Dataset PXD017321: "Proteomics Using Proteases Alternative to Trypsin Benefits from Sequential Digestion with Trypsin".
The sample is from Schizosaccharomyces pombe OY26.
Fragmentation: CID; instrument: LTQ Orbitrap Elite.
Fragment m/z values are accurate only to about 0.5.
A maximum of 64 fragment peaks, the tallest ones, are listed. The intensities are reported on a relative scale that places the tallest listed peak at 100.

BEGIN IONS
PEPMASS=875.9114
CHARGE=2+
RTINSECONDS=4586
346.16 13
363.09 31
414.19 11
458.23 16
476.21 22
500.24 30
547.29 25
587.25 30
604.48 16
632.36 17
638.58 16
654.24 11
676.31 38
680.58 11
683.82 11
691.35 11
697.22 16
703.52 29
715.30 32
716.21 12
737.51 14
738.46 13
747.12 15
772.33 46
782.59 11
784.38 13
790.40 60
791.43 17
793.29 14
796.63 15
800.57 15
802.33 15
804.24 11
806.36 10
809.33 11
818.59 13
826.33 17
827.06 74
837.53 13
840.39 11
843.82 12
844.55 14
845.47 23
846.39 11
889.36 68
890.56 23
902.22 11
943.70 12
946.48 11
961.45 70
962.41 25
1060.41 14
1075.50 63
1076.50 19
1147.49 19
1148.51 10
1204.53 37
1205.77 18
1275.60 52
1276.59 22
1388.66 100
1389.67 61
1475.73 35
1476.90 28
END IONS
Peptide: DAASMKSVVGEEALSQE
Estimated confidence: 99%
Modified residues: none
Molecular formula: C71H119N19O30S
Backbone bonds with an ion: 11 of 16
Source protein: V-type proton ATPase subunit B (vma2, P31411)
Location: 409-425
Taxon: Schizosaccharomyces pombe
Observed mass: 1749.808 Da
Order not shown by the fragments: A2-M5, A13-L14, Q16-E17
Explained peaks: b14 = 1388.66, y9 = 961.45, b9 = 889.36, b11 = 1075.50, b14 isotope = 1389.67, b8 = 790.40, y12 = 1275.60, b8-H2O = 772.33, y6 = 676.31, b12 = 1204.53, b15 = 1475.73, y3 = 363.09, b6-NH3 = 587.25, b15 isotope = 1476.90, y9 isotope = 962.41, y5 = 547.29, b5 or y4 = 476.21, y12 isotope = 1276.59, b11 isotope = 1076.50, y11 = 1147.49, b8 isotope = 791.43, y12++ or b13++ = 638.58, y4-H2O or b5-H2O = 458.23, y10 = 1060.41, y16++ = 818.59, y3-NH3 = 346.16, b7 = 691.35, b10 = 946.48, y11 isotope = 1148.51